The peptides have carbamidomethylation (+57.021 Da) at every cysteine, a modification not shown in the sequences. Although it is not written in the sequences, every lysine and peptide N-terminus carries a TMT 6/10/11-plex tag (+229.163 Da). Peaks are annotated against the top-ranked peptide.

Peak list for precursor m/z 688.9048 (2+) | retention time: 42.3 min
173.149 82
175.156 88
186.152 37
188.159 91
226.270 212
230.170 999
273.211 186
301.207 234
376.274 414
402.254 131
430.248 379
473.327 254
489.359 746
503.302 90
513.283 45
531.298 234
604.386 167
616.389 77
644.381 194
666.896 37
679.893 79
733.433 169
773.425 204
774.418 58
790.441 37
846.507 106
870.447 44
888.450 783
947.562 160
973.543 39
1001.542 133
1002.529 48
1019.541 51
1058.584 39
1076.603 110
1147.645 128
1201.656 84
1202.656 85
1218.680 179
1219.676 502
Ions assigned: y(1) +K at 376.274 | y(2) +L at 489.359 | y(3) +D at 604.386 | y(4) +E at 733.433 | y(5) +L at 846.507 | y(6) +T at 947.562 | y(7) +E at 1076.603 | b(1) +A at 301.207 | b(2) +E at 430.248 | b(3) +T at 531.298 | b(4) +L at 644.381 | b(5) +E at 773.425 | b(6) +D at 888.450 | b(7) +L at 1001.542 | y(7)-H2O at 1058.584 | b(3)-H2O at 513.283 | b(6)-H2O at 870.447 | a(1) at 273.211 | a(2) at 402.254 | a(3) at 503.302 | a(4) at 616.389 | a(7) at 973.543 | p-H2O++ at 679.893 | cleaved tag at 230.170
Top hit: AETLEDLK (prob. 99%)
Precursor error: -1.0 ppm | Share of listed intensity explained: 74% | Bonds covered: 7 of 7 | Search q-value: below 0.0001 | Protein match: Dynamin-binding protein (DNMBP, Q6XZF7) | Residues: 729-736 | Species: Homo sapiens | Order not fixed by the main ion series: none

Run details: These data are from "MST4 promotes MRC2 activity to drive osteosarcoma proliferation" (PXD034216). Taxon: Homo sapiens. Sample conditions: strain: SaOS-2; material: osteosarcoma cells; tmt mix: MST4 overexpression and empty vector control, three replicates each. The digestion used trypsin. Instrument used: Orbitrap Fusion. Fragmentation used: HCD.